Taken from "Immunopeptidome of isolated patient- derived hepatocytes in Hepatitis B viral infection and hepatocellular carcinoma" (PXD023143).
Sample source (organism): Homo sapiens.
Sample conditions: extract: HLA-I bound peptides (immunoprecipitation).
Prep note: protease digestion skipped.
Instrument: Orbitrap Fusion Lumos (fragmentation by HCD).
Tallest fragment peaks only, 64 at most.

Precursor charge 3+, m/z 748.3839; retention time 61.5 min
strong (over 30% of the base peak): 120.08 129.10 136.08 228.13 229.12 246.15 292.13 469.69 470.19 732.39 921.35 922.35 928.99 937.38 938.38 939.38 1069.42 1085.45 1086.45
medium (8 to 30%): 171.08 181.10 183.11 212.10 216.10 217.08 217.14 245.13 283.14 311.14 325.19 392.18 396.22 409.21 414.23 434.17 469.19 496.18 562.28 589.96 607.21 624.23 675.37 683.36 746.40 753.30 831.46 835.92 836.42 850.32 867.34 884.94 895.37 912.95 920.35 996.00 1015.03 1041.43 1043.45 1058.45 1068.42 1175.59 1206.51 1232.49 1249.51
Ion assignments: y5 562.28 | y6 675.37 | y7 732.39 | y8 831.46 | y11 1175.59 | b2 245.13 | b6 683.36 | y2-H2O 217.08 | a2 217.14
Top candidate: LMNPNIASVQTNEVGLKQADT
Reliability: 0.90
Next best: nothing close
Modified residues: none; Chemical formula: C94H159N27O34S; Monoisotopic mass: 2242.1263 Da; Mass error: +1.6 ppm; Matched intensity: 9%; Backbone bonds with an ion: 7 of 20; Protein match: Carbamoyl-phosphate synthase [ammonia], mitochondrial (CPS1, P31327); Location: 461-481; Protein's organism: Homo sapiens; Residues the ladder does not order: L1-M2, N3-I6, A7-Q10, T11-E13, K17-T21